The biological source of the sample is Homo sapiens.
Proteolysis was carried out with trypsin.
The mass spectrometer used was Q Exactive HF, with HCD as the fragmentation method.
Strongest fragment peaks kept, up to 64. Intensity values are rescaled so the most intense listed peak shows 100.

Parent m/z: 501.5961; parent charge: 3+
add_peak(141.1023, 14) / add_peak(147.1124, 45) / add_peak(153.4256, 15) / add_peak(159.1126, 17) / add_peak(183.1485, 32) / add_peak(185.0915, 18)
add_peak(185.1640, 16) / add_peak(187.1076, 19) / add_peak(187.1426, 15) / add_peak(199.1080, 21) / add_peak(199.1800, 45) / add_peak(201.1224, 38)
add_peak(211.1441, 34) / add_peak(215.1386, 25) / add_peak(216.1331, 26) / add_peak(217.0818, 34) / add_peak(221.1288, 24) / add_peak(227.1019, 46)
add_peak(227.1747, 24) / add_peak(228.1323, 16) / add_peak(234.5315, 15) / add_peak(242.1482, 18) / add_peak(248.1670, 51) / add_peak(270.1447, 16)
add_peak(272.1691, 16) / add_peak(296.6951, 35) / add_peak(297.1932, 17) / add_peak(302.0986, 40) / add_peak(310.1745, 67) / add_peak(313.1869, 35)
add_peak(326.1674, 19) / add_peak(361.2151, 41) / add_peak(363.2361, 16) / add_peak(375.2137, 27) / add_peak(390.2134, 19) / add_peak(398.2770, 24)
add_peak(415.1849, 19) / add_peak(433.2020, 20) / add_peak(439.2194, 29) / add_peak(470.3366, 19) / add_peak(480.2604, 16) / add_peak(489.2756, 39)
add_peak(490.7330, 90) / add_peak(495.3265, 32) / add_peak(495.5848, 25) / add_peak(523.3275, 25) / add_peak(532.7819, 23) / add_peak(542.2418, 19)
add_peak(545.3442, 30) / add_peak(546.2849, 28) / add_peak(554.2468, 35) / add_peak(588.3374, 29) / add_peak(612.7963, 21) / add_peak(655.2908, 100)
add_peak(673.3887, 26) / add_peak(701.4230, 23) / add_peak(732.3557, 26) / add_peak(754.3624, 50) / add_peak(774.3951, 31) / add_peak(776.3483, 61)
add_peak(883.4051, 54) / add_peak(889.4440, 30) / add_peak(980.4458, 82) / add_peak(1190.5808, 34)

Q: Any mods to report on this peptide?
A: No modification to report.

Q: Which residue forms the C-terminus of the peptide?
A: Residue: lysine (K).

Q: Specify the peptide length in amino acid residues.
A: Residue count: 13.

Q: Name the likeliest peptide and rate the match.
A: PSKPLPEVTDEYK
ID confidence: almost certain

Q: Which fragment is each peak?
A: y1 = 147.1124, b2 = 185.0915, y2 = 310.1745, b3 = 313.1869, b7++ = 375.2137, y7-H2O++ = 433.2020, y3 = 439.2194, y8++ = 490.7330, a5 = 495.3265, p-H2O+++ = 495.5848, b5 = 523.3275, b10++ = 532.7819, internal-PEVTD = 542.2418, y4 = 554.2468, y5 = 655.2908, y6 = 754.3624, y7 = 883.4051, y8 = 980.4458, y10 = 1190.5808

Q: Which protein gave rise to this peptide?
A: Lupus La protein (SSB, P05455), residues 93 to 105.

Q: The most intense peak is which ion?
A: mz=655.2908; ion=y5; description=the last 5 residues (TDEYK), charge 1+

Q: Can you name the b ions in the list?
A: b2, b3, b5, b7 and b10.